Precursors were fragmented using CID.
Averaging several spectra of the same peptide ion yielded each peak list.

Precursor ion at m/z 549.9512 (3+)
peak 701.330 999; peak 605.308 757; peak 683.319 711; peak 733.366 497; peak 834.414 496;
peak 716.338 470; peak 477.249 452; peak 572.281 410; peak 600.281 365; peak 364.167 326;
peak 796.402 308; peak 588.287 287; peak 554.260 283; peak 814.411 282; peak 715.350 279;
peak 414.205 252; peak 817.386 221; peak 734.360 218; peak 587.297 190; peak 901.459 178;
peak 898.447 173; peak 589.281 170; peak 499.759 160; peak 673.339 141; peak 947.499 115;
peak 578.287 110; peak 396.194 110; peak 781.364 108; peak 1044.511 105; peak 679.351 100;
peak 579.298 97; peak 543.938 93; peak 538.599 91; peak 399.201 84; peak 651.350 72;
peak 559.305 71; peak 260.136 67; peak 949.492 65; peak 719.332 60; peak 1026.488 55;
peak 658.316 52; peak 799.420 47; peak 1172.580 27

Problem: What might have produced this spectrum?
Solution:
1. HLYWTLTQQLAHH, probability 0.99

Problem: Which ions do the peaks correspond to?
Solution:
364.167: y3+
396.194: b3-H2O+
414.205: b3+
477.249: y4+
543.938: precursor-H2O+++
572.281: a4+
588.287: y5-NH3+
589.281: y5-NH3+ isotope
600.281: b4+
605.308: y5+
673.339: a5+
683.319: b5-H2O+
701.330: b5+
716.338: y6-NH3+
733.366: y6+
734.360: y6+ isotope
796.402: b6-H2O+
814.411: b6+
817.386: y7-NH3+
834.414: y7+
947.499: y8+
1026.488: b8-NH3+

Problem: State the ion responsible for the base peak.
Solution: m/z: 701.330 | Ion: b5+ | Description: the first 5 residues (HLYWT), charge 1+

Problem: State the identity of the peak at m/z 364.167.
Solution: The annotation at m/z 364.167 is y3+, which stands for the last 3 residues (AHH), charge 1+.